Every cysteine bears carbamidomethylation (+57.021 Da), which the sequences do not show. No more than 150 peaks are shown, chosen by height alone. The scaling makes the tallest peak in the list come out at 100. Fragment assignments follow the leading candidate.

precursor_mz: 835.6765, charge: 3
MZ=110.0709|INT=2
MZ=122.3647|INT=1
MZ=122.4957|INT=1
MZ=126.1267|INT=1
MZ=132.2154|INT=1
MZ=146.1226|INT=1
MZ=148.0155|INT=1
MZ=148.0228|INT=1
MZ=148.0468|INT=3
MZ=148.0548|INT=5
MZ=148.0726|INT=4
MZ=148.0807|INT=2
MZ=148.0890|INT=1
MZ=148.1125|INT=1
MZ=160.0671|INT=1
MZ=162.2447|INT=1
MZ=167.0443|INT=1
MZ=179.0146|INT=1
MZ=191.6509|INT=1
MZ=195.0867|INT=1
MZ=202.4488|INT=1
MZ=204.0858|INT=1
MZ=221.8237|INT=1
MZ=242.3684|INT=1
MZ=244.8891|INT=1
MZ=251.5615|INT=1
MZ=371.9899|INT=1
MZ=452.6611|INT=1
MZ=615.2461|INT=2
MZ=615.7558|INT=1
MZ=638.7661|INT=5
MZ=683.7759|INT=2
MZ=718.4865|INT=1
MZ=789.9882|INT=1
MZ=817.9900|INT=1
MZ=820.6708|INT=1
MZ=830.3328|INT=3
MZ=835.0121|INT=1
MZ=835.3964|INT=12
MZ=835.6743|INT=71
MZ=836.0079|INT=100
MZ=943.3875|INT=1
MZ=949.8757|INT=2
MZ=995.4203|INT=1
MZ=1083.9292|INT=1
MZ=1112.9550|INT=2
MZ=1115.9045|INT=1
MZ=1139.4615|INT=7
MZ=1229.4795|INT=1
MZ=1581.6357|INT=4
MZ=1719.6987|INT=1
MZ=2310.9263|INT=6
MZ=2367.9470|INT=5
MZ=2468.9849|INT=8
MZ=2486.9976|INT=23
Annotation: y_10 (995.4203), y_12 (1139.4615), y_13++ (638.7661), y_19++ (943.3875), y_22++ (1083.9292), y_24 (2310.9263), y_25 (2367.9470), y_25+++ (789.9882), b_2 (195.0867), b_13 (1229.4795), b_13++ (615.2461), b_14++ (683.7759), parent+++ (835.6743), immonium H (110.0709), parent+++ isotope (836.0079)
Candidates, best first:
1. HGSGSGHSSSYGQHGSGSGWS[+27.9949]SSSGR, probability 0.05
2. HGSGSGHSSSYGQHGSGSGWSS[+27.9949]SSGR, probability 0.05
3. HGSGSGHSSSYGQHGSGSGWSSS[+27.9949]SGR, probability 0.05
4. HGSGSGHSSSYGQHGSGSGWSSSS[+27.9949]GR, probability 0.05
The site of the modification is ambiguous.
Observed mass: 2504.008 Da

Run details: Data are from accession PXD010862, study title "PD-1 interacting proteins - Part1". Sample source (organism): Mus musculus. Short-term expanded CD4+ T cells were lysed in n-dodecyl-β-maltoside buffer. Affinity purification was on Strep-Tactin beads with D-biotin elution, then tryptic digestion. Analysis was on an Orbitrap Fusion Lumos using DDA HCD for the spectral library and SWATH-MS for quantification. Recorded for this sample: material: CD4+ effector T cells; extract: Strep-Tactin affinity purification of PD-1 complexes. The proteins underwent trypsin digestion. Run on Orbitrap Fusion Lumos. The software merged each recognised isotope cluster into one peak at charge 1.